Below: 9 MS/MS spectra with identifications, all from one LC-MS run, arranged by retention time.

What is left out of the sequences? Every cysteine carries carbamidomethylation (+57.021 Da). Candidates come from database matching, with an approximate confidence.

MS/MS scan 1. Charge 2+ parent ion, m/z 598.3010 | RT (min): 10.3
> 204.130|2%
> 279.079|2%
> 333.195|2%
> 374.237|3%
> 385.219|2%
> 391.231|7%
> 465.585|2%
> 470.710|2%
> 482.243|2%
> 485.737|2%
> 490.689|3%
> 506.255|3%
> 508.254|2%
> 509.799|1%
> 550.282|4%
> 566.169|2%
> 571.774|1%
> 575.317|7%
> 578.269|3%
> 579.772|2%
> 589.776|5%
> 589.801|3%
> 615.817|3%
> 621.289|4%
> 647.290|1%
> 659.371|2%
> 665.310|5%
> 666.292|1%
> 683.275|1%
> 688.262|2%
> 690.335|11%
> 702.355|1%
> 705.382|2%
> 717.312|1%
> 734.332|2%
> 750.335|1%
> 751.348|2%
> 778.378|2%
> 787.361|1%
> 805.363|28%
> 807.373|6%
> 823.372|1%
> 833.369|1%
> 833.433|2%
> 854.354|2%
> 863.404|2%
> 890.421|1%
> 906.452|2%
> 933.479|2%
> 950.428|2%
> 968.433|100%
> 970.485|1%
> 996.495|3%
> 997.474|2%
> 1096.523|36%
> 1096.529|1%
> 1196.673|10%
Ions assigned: y5+ (575.317), y6+ +D (690.335), y7+ +D (805.363), y8+ +Y (968.433), y9+ +K (1096.529), b3+ +VKY (391.231), b4+ +D (506.255), b5+ +D (621.289), b6+ +E (750.335), b7+ +L (863.404), b8+ +S (950.428), y7-H2O+ (787.361), prec-NH3++ (589.776)
Peptide: VKYDDELSAR - very strong

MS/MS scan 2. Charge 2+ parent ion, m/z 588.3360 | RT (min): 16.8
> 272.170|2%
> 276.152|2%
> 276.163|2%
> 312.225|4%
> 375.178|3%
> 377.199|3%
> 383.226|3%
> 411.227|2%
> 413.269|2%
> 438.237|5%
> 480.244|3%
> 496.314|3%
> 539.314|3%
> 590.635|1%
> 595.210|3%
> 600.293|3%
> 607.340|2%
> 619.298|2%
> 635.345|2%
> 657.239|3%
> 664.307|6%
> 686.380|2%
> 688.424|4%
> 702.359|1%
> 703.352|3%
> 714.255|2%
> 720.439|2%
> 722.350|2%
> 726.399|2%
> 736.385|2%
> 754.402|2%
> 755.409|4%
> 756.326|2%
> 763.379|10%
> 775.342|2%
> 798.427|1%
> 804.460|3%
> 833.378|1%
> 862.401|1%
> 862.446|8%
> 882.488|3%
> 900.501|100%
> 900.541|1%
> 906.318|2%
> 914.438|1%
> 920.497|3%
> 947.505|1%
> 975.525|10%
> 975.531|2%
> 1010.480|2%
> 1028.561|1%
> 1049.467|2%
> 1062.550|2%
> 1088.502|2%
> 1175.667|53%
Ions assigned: y2+ +EK (276.152), y3+ +T (377.199), y6+ +VVI (688.424), b6+ (686.380), b8+ +IT (900.501), y8-H2O+ (882.488), int. VVI (312.225), int. VVIT (413.269)
Peptide: FKPDVVITEK - strong

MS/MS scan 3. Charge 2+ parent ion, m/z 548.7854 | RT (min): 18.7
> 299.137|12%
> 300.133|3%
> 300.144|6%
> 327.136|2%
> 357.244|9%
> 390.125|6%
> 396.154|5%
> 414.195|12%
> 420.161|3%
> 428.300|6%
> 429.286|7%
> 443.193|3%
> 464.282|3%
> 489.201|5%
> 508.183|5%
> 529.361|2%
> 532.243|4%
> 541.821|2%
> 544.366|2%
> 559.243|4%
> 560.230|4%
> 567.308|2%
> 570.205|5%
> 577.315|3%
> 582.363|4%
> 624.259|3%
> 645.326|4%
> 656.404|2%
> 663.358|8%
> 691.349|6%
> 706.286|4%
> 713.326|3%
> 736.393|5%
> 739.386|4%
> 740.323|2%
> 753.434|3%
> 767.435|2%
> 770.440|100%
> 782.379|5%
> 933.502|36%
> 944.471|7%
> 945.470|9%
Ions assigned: y3+ +LPK (357.244), y6+ +EVA (656.404), y7+ +N (770.440), y8+ +Y (933.502), b2+ +YY (327.136), b6+ (740.323), a2+ (299.137), int. NEVA (414.195)
Peptide: YYNEVALPK - strong

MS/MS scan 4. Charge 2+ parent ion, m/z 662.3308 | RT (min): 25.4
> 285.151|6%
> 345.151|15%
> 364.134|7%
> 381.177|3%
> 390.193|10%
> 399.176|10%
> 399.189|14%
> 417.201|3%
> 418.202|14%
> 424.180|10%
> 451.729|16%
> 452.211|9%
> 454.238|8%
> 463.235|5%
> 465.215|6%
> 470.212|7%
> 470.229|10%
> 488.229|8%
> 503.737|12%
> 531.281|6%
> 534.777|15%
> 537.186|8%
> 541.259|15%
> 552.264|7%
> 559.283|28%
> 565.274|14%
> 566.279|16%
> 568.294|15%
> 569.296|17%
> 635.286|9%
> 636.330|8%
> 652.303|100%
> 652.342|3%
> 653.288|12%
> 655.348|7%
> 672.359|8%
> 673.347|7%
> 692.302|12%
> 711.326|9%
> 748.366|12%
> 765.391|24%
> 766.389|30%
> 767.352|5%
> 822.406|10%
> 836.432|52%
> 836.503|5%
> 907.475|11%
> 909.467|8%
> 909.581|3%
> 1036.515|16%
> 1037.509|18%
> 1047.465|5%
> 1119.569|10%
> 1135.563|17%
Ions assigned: y4+ (565.274), y5+ +S (652.303), y6+ +I (765.391), y7+ +A (836.432), y8+ +A (907.475), y8++ (454.238), y9+ +E (1036.515), y10+ +V (1135.563), y10++ (568.294), b4+ (417.201), b5+ +A (488.229), b6+ +A (559.283), b7+ +I (672.359), y5-NH3+ (635.286), y6-NH3+ (748.366), b4-H2O+ (399.189), b5-H2O+ (470.229), b6-H2O+ (541.259), a6+ (531.281)
Peptide: STVEAAISEFNR - very strong

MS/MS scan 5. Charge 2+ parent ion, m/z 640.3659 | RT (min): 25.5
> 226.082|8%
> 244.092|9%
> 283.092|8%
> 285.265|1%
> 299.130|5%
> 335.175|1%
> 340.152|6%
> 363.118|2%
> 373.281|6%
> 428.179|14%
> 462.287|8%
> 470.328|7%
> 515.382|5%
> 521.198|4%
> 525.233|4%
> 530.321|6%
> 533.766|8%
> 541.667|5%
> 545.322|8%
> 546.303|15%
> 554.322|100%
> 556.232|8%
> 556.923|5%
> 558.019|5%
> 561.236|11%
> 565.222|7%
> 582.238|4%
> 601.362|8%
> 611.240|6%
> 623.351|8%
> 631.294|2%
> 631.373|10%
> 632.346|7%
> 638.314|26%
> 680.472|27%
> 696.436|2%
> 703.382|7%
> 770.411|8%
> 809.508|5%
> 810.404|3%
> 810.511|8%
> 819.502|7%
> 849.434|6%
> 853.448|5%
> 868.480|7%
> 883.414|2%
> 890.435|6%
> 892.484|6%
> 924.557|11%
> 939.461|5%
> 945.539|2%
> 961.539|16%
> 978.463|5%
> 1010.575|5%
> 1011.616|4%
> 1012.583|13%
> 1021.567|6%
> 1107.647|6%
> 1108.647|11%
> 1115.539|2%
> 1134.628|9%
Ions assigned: y3+ +IIK (373.281), y4+ +P (470.328), y6+ +PI (680.472), y7+ +E (809.508), y8++ +N (462.287), y9+ +S (1010.575), y10+ +P (1107.647), y10++ (554.322), b8+ (810.404), y10-H2O++ (545.322), b9-NH3+ (890.435), prec-H2O++ (631.373), int. PSNE (428.179), int. PSNEP (525.233), int. PSNEPI (638.314)
Peptide: TAPSNEPIPIIK - very strong

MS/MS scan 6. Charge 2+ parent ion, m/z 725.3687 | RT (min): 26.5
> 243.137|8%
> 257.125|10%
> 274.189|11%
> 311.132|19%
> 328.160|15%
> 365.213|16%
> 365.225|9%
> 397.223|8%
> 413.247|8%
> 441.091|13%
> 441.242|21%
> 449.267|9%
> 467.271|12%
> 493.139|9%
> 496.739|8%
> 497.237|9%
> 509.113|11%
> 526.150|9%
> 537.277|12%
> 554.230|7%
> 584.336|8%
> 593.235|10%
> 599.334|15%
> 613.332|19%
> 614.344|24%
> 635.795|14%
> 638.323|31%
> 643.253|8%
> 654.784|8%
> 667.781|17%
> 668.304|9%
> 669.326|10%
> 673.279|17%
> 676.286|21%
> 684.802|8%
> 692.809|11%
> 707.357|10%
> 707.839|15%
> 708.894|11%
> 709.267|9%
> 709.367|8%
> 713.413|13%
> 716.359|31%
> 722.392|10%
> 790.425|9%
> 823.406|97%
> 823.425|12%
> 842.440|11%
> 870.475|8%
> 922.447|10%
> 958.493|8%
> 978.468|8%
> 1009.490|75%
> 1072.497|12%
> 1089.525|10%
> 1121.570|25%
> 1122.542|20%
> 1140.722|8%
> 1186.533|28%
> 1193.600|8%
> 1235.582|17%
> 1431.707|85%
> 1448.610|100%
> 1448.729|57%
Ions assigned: y4+ (537.277), y5+ +T (638.323), y6+ +A (709.367), y8+ +GG (823.406), y9+ +W (1009.490), y11+ +AI (1193.600), b3+ +QGA (257.125), b4+ +A (328.160), b5+ +I (441.242), y9-NH3++ (496.739), b4-NH3+ (311.132), a5+ (413.247), prec-H2O++ (716.359), y9-NH3++ isotope (497.237)
Peptide: QGAAIWGGATTFNR - very strong

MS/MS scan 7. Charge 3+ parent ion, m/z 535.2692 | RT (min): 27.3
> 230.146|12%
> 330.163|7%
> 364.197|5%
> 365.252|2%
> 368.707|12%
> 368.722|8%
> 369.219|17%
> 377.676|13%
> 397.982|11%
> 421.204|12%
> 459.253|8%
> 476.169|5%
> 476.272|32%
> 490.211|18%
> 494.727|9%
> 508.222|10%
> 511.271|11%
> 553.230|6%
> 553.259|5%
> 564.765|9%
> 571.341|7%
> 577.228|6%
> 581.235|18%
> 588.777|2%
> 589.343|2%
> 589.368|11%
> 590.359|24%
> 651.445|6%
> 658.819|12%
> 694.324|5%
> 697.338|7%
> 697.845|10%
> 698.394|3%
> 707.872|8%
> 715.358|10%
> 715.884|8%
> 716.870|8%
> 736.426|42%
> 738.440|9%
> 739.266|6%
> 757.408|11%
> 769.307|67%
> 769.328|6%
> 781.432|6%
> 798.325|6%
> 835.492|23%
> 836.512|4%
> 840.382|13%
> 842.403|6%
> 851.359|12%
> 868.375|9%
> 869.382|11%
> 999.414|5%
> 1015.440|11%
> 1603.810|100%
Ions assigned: y4+ (476.272), y5+ +I (589.343), y6+ +F (736.426), y6++ (368.722), y7+ +V (835.492), y11++ (658.819), y12++ +L (715.358), b7+ (769.307), b8+ +V (868.375), b9+ +F (1015.440), b9++ (508.222), b10++ +I (564.765), y2-H2O+ (230.146), y4-NH3+ (459.253), y5-H2O+ (571.341), b8-NH3+ (851.359), a8+ (840.382), int. LDT (330.163)
Peptide: SSLNHDDVFILDTK - strong

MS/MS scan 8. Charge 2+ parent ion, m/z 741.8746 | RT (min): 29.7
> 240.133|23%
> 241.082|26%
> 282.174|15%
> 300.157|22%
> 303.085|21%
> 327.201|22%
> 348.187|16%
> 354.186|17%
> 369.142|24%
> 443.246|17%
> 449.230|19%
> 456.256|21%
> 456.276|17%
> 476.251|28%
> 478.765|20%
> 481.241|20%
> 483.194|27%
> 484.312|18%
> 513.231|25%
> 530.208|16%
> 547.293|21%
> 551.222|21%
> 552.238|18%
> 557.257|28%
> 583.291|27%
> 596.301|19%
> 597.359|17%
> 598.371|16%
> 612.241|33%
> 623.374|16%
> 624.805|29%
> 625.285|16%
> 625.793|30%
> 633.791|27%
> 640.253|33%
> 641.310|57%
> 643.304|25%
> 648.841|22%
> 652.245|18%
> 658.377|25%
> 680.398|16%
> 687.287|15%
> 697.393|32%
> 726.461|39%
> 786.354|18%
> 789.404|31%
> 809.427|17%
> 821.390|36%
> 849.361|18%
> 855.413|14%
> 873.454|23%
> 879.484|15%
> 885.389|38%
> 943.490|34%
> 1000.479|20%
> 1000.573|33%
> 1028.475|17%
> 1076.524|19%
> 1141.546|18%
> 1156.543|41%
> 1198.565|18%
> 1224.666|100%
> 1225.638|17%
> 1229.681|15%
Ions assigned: y5+ (687.287), y6+ +V (786.354), y8+ +EI (1028.475), y9+ +Q (1156.543), b3+ +VVQ (327.201), b6+ +QEI (697.393), y10-H2O++ (633.791)
Peptide: VVQQEIVDMYMK - strong

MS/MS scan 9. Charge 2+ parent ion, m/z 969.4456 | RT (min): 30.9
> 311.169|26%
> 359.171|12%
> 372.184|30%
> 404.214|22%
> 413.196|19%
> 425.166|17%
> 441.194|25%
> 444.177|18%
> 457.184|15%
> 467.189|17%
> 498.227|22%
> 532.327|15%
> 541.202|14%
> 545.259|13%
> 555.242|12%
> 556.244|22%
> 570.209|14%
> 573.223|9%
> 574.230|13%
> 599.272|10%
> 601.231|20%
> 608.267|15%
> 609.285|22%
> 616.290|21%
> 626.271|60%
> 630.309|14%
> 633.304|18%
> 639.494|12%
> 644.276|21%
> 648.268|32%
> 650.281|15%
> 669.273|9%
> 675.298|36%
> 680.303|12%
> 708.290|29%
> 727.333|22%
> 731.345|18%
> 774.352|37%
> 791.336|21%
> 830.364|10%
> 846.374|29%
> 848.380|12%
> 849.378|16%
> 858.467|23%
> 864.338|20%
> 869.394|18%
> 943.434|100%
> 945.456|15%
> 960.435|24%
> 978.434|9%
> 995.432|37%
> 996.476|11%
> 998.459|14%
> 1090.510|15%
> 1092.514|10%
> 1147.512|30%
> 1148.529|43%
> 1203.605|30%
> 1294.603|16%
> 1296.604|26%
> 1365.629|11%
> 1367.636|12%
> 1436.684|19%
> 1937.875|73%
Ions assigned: y4+ (404.214), y6+ +PE (630.309), y7+ +T (731.345), y8+ +D (846.374), y9+ +P (943.434), y10+ +F (1090.510), y11+ +G (1147.512), y12+ +F (1294.603), y13+ +A (1365.629), y14+ +A (1436.684), y17++ +DEG (869.394), b7+ (644.276), b9+ +FG (848.380), b10+ +F (995.432), b11+ +P (1092.514), b6-H2O+ (555.242), b7-H2O+ (626.271), b9-H2O+ (830.364), a7+ (616.290), prec-H2O++ (960.435), prec+ (1937.875)
Peptide: SIDEGAAFGFPDTPEDAAK - very strong

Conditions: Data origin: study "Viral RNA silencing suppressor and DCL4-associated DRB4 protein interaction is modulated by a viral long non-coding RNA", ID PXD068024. The sample analysed here came from Nicotiana benthamiana. Experimental condition: material: leaf; treatment: TurboID-EYFP-p14 (bait); extract: streptavidin enrichment of biotinylated proteins; dose: 200 µM biotin; time: 40 h post-infiltration plus 6 h biotin; method: timsTOF Pro 2, DDA. The proteins underwent trypsin digestion.